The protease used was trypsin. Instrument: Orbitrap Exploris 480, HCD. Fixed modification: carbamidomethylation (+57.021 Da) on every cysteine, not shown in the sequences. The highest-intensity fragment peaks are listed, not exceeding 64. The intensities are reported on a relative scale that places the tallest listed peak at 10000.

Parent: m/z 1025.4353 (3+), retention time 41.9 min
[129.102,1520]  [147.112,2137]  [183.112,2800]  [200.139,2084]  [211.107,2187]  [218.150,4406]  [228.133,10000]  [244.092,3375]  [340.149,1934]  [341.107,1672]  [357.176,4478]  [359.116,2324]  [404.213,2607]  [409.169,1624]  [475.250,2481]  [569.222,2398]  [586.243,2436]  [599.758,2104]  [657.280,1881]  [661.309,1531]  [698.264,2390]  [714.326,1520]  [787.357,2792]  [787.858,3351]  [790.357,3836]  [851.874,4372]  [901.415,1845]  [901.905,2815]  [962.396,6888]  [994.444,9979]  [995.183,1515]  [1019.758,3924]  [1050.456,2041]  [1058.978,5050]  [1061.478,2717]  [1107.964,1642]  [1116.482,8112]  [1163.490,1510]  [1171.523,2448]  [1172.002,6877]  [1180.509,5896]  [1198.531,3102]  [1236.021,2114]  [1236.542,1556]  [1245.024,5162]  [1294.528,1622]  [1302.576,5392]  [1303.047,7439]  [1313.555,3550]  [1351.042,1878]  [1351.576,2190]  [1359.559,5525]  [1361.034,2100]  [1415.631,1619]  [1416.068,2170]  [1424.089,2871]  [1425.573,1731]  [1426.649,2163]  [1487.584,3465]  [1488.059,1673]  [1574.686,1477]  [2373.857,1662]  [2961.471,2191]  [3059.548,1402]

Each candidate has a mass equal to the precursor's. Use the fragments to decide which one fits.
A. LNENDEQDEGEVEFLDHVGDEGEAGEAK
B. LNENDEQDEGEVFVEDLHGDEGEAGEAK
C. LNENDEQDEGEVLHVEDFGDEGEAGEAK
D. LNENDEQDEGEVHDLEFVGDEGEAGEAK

Answer: A, LNENDEQDEGEVEFLDHVGDEGEAGEAK. A count of matched b and y ions gives 26 for A, 20 for B, 20 for C and 21 for D.

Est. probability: 0.99
Peaks accounted for:
228.133	b2+
994.444	y19++
1116.482	y21++
962.396	y10+
1172.002	y22-NH3++
1180.509	y22++
1359.559	y25++
1245.024	y23++
1058.978	y20++
357.176	b3+
218.150	y2+
851.874	y16++
1019.758	parent-NH3+++
790.357	y8+
1313.555	y13+
244.092	NE internal
787.858	y15++ iso1
1198.531	y12+
1424.089	y26++
787.357	y15++
1061.478	y11+
404.213	y4+
475.250	y5+
586.243	b5+
569.222	b5-NH3+
698.264	b6-NH3+
359.116	END internal
211.107	b2-NH3+
1426.649	y14+
147.112	y1+
1236.021	b22++
200.139	a2+
1050.456	y20-NH3++
340.149	b3-NH3+
657.280	y13++
1351.042	y25-NH3++
901.415	y17++
341.107	END-H2O internal
1107.964	y21-NH3++
661.309	y7+
129.102	y1-H2O+